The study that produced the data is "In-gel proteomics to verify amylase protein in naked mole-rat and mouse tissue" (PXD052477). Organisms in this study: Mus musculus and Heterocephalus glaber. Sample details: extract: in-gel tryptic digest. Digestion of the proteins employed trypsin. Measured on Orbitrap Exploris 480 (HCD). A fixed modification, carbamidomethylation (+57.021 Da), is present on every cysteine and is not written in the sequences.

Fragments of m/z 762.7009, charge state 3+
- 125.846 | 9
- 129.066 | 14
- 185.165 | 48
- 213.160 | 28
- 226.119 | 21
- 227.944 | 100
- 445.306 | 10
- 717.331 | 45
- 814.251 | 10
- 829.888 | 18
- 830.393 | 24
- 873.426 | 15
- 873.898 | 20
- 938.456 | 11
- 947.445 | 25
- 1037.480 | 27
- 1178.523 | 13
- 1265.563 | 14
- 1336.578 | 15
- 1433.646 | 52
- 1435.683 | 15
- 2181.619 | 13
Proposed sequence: LVAGAESPQPASGSSPSEEDRSK [0.90]
Monoisotopic mass: 2285.0771 Da; Error: +1.6 ppm; Cleavages seen: 6 of 22; Stretches of unproven order: L1-V2, A3-S7, P8-Q9, P10-A11, G13-S15, P16-K23
Assignments: int(AG) at 129.066 | a2 at 185.165 | b2 at 213.160 | int(PQ) at 226.119 | y14++ at 717.331 | y16++ at 829.888 | y16++ 13C at 830.393 | y8 at 947.445 | y21++ at 1037.480 | y11 at 1178.523 | y12 at 1265.563 | y14 at 1433.646